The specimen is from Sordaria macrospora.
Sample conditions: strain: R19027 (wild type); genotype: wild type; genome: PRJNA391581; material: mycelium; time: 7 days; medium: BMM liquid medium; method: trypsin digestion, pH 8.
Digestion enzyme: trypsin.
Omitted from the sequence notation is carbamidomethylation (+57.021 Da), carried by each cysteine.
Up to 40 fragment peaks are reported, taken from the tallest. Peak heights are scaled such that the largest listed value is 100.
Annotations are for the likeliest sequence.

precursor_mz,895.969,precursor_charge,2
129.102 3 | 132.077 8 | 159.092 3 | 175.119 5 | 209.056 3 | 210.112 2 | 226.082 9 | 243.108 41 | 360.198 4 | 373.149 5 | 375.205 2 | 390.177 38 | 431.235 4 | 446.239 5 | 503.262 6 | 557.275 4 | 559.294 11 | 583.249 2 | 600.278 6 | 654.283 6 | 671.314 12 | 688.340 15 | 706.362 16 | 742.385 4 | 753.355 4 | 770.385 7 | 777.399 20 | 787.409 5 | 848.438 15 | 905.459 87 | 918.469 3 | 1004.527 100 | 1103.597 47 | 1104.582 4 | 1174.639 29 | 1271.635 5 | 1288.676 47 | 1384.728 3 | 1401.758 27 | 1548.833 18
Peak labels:
- 175.119: y1
- 360.198: y3
- 431.235: y4
- 559.294: y6
- 706.362: y7
- 777.399: y8
- 848.438: y9
- 905.459: y10
- 1004.527: y11
- 1103.597: y12
- 1174.639: y13
- 1288.676: y14
- 1401.758: y15
- 1548.833: y16
- 243.108: b2
- 390.177: b3
- 503.262: b4
- 688.340: b6
- 787.409: b7
- 1384.728: y15-17
- 226.082: b2-17
- 373.149: b3-17
- 600.278: b5-17
- 671.314: b6-17
- 770.385: b7-17
- 375.205: internal FLN
- 446.239: internal FLNA
Putative peptide: NQFLNAVVGAAFGAAGQR
Probability: 0.99
Other contenders: none
Chemical formula: C79H123N25O23
Theoretical neutral mass: 1789.9224 Da
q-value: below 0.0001
Protein match: methylmalonate-semialdehyde dehydrogenase (CoA acylating) (SMACR_04851, A0A8S8ZY10)
Position in protein: 349-366
Organism: Sordaria macrospora
Stretches of unproven order: N1-Q2, G13-A14, G16-Q17